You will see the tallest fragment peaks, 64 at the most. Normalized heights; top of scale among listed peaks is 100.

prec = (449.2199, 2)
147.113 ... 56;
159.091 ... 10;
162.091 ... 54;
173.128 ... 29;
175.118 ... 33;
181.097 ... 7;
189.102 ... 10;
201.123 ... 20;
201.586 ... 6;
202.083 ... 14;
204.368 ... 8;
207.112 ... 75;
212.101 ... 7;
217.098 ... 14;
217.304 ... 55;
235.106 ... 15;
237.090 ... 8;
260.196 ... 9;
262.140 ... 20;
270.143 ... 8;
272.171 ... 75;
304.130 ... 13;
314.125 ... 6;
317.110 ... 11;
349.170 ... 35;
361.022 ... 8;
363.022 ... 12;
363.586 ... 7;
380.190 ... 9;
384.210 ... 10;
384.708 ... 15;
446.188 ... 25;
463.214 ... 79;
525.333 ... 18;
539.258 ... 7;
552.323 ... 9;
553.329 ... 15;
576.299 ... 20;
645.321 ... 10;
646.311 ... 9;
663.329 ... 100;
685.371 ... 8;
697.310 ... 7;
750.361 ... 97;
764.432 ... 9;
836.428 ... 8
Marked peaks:
y(1) 147.113
y(2) 262.140
y(3) 349.170
y(4) 463.214
y(5) 576.299
y(6) 663.329
y(7) 750.361
b(2) 235.106
y(4)-NH3 446.188
y(6)-H2O 645.321
y(6)-NH3 646.311
b(2)-H2O 217.098
b(3)-H2O 304.130
a(2) 207.112
internal SI-CO 173.128
internal SI 201.123
internal NS 202.083
internal NSD 317.110
Rank 1: FSSINSDK, confident, 99%
PTMs: none
Formula: C38H60N10O15
Mass error: +1.4 ppm
Intensity explained: 59%
Bonds covered: 7 of 7
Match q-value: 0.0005
Organism: Homo sapiens
Order not fixed by the main ion series: none

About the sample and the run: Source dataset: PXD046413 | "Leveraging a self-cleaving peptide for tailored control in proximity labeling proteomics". Derived from Homo sapiens. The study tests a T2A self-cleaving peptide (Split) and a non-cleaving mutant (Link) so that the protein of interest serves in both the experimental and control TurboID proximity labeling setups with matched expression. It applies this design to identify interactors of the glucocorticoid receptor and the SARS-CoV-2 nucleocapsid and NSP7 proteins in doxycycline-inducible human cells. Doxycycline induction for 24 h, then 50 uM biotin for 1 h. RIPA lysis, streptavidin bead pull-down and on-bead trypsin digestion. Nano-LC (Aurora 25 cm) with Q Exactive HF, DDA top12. Experimental condition: material: cells; extract: streptavidin pull-down of biotinylated proteins. The protease used was trypsin. Run on Q Exactive HF. Processing: isotope clusters collapsed and converted to charge 1; other peaks left as measured.